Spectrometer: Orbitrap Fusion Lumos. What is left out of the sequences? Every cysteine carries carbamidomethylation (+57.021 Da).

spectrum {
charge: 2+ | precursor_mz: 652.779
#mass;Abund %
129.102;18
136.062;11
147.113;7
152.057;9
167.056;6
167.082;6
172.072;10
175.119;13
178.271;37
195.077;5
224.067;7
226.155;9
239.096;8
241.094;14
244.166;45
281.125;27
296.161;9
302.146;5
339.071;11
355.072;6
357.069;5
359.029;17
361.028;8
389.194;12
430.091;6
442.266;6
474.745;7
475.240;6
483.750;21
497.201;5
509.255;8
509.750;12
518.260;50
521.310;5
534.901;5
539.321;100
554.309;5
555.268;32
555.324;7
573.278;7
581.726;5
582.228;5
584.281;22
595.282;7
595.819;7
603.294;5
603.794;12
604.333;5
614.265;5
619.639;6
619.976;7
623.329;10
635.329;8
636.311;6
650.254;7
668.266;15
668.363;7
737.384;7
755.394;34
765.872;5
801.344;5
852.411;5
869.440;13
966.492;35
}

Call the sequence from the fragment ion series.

Precursor record: m/z 652.779 | charge 2+ | neutral mass 1303.543 Da.

y series read C-terminus first; origin at water plus a proton (19.018):
y1 147.113: +128.095 = K
y2 244.166: +97.053 = P
y4 442.266: +198.100 = maybe P + T; order not shown
y5 539.321: +97.055 = P
y6 668.363: +129.042 = E
y7 755.394: +87.031 = S
y8 869.440: +114.046 = N
y9 966.492: +97.052 = P
Beyond the last y ion, up to the whole peptide (MH+): 338.06 = a gap (residues unknown)

Beginning at a proton (1.007), read the b ions from the N-terminus:
b2 172.072: +171.065 = maybe G + N; order not shown
b3 339.071: +166.999 = S(+79.97)

From these steps alone: (171.065 Da)S(ph)PNSEP(198.100 Da)PK.

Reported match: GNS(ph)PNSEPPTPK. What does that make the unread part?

Gap 171.065 -> GN (171.064)
Gap 198.100 -> PT (198.100)
Total: 1303.545 Da calculated, 1303.543 Da from the precursor.

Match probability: 99%
Annotated peaks: 147.113 (y1); 244.166 (y2); 442.266 (y4); 539.321 (y5); 668.363 (y6); 755.394 (y7); 869.440 (y8); 966.492 (y9); 483.750 (y9(2+)); 172.072 (b2); 339.071 (b3); 129.102 (y1-H2O); 226.155 (y2-H2O); 521.310 (y5-H2O); 737.384 (y7-H2O); 852.411 (y8-NH3); 474.745 (y9-H2O(2+)); 475.240 (y9-NH3(2+)); 518.260 (y10-H3PO4(2+)); 241.094 (b3-H3PO4); 668.266 (b7-H3PO4); 603.794 (precursor-H3PO4(2+)); 296.161 (PPT internal)